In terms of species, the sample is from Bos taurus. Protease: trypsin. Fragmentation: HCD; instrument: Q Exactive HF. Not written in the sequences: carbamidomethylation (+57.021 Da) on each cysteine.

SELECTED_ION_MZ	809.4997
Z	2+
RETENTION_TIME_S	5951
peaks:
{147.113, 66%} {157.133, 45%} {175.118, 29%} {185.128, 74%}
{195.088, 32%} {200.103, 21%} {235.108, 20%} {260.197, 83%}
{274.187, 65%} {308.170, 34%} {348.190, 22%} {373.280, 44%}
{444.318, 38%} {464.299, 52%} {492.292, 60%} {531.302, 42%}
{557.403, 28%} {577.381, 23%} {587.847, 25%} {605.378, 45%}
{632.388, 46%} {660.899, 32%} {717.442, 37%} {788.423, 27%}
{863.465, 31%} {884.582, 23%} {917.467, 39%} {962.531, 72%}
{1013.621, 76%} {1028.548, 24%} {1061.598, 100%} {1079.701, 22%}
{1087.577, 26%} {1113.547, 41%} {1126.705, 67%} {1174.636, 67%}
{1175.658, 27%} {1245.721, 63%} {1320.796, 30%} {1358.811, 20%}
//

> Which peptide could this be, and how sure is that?
ALLGHLEEVVLALLK
ID confidence: 99%

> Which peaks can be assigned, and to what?
1061.598: b10 | 260.197: y2 | 1013.621: y9 | 185.128: b2 | 962.531: b9 | 1126.705: y10 | 147.113: y1 | 1245.721: b12 | 492.292: b5 | 464.299: a5 | 632.388: y11^2+ | 605.378: b6 | 157.133: a2 | 373.280: y3 | 531.302: b10^2+ | 444.318: y4 | 717.442: y13^2+ | 308.170: internal LGH | 195.088: internal GH | 660.899: y12^2+ | 863.465: b8 | 1320.796: y12 | 557.403: y5 | 587.847: b11^2+ | 884.582: y8 | 577.381: a6 | 1358.811: b13